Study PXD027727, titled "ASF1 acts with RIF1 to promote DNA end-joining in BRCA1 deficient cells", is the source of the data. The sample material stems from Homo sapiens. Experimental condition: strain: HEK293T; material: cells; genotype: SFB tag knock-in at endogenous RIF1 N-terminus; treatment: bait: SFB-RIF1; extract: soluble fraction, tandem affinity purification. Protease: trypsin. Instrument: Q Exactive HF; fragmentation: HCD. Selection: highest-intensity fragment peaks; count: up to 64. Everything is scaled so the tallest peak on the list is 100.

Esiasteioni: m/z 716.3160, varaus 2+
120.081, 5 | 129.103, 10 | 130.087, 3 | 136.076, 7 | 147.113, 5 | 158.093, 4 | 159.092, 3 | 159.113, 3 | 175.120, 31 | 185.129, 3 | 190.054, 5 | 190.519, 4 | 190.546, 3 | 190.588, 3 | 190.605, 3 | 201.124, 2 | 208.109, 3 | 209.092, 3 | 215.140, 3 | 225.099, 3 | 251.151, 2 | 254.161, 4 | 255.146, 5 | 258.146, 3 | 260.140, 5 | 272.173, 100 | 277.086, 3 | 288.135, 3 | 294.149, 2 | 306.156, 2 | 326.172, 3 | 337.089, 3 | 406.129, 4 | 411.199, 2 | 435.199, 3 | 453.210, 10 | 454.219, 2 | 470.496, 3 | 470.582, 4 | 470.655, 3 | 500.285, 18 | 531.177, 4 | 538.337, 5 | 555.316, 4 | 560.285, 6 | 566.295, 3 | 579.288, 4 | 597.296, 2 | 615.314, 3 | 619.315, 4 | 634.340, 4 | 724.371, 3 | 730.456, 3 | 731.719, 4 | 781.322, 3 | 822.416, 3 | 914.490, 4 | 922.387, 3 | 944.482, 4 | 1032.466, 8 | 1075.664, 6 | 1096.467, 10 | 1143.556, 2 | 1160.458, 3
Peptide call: (ac)-M(ox)M(ox)EELHSLDPR
Confidence: 0.99
Alternative assignments: none
Chemical formula: C58H94N16O22S2; Monoisotopic mass: 1430.6170 Da; Precursor mass error: +0.3 ppm; Precursor neutral mass: 1430.617 Da; Order taken from the database: E3-L5, H6-S7, L8-D9
Assignments: 272.173: y2, 175.120: y1, 500.285: y4, 1096.467: b9-CH4SO, 453.210: int. HSLD, 255.146: y2-NH3, 190.054: b1, 158.093: y1-NH3, 531.177: b4-CH4SO, 406.129: int. M(ox)EE, 254.161: y2-H2O, 225.099: int. HS, 781.322: b6-CH4SO, 277.086: int. M(ox)E, 724.371: y6, 337.089: b2, 326.172: int. LDP, 1160.458: b9, 251.151: int. LH, 201.124: int. SL